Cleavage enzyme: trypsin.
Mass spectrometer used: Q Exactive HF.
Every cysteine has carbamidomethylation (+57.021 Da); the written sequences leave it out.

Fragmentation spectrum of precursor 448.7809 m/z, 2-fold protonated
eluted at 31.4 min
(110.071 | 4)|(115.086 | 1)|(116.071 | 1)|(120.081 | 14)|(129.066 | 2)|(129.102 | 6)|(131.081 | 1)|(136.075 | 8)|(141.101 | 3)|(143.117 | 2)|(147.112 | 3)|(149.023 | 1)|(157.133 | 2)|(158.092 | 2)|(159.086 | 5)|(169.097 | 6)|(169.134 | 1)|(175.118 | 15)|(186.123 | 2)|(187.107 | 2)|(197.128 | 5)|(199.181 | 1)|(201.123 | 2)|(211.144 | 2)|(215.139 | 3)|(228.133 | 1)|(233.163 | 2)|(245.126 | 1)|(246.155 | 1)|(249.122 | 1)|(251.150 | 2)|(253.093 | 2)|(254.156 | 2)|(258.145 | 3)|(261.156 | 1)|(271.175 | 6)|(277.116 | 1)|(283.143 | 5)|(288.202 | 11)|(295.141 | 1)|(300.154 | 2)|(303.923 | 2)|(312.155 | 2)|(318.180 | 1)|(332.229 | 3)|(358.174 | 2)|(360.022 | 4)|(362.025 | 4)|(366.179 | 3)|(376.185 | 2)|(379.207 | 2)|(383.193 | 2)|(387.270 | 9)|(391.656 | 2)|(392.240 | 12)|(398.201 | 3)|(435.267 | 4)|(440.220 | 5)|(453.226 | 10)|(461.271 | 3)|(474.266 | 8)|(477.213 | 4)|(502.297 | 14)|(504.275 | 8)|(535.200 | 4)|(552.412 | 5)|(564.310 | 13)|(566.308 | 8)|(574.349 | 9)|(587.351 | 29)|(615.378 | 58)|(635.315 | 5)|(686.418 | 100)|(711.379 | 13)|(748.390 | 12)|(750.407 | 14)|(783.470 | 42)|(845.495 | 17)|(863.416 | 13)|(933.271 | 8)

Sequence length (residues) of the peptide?
Length: 8 residues.

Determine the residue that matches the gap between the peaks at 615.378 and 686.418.
gap=71.040; residue=alanine (A); residue mass=71.037

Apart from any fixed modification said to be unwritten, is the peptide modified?
No, none.

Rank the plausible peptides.
1) LPALDVIR | very strong, 99%

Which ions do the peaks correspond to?
141.10 is int. PA-CO, 158.09 is y1-NH3, 169.10 is int. PA, 175.12 is y1, 211.14 is b2, 271.18 is y2-NH3, 288.20 is y2, 300.15 is int. ALD, 387.27 is y3, 392.24 is y7 2+, 502.30 is y4, 615.38 is y5, 686.42 is y6, 783.47 is y7